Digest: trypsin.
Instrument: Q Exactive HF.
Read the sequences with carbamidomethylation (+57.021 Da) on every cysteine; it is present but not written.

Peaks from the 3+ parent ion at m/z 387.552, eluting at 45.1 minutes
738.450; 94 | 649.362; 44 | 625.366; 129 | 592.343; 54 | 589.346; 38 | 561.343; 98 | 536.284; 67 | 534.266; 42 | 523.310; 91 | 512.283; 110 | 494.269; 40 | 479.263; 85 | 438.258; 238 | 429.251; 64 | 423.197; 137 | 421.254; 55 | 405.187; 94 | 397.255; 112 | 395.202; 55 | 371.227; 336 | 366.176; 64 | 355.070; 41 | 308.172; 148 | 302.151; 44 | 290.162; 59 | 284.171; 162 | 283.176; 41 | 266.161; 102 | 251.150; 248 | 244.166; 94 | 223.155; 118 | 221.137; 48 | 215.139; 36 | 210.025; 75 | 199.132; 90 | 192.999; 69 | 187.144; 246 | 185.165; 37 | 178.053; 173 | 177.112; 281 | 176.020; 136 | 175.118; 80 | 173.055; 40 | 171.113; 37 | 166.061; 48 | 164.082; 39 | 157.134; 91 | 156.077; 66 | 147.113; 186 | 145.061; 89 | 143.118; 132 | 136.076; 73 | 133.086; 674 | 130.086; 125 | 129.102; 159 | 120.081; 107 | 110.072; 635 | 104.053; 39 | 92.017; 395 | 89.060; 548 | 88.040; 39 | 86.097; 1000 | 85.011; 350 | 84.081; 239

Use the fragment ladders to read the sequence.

Given a precursor m/z of 387.552 and a charge of 3+, the neutral mass equals 1159.634 Da.

Series: y; read from: C-terminus; start: water plus a proton (19.018):
y1 147.113: +128.095 = K
y2 284.171: +137.058 = H
y3 397.255: +113.084 = L/I
y4 512.283: +115.028 = D
y5 625.366: +113.083 = L/I
y6 738.450: +113.084 = L/I
Subtract the last y ion from the whole peptide (MH+): 422.19 = an unresolved gap

b fragments, read from the N-terminus, starting with one proton (1.007):
b2 173.055: +172.048 = a gap that may be D + G (this step gives no order)
b4 423.197: +250.142 = a gap that may be H + L/I (this step gives no order)
b5 536.284: +113.087 = L/I
b6 649.362: +113.078 = L/I

That gives [gap 172.048][gap 250.142]LLDLHK; these steps do not settle the rest. L = Leu or Ile.

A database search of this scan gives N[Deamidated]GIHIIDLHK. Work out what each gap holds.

N[Deamidated]G accounts for the 172.048 gap (calc. 172.048).
IH accounts for the 250.142 gap (calc. 250.143).
Peptide mass: 1159.635 Da (calculated).

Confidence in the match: 99%
Annotated peaks: 84.081: immonium K-NH3 | 86.097: immonium L/I | 88.040: a1 | 110.072: immonium H | 129.102: y1-H2O | 130.086: y1-NH3 | 145.061: a2 | 147.113: y1 | 173.055: b2 | 199.132: y3++ | 266.161: y2-H2O | 284.171: y2 | 308.172: internal GIH | 366.176: internal DLH | 395.202: a4 | 397.255: y3 | 405.187: b4-H2O | 421.254: internal GIHI | 423.197: b4 | 429.251: y7-H2O++ | 438.258: y7++ | 479.263: internal HIID | 494.269: y4-H2O | 512.283: y4 | 523.310: y9++ | 536.284: b5 | 625.366: y5 | 649.362: b6 | 738.450: y6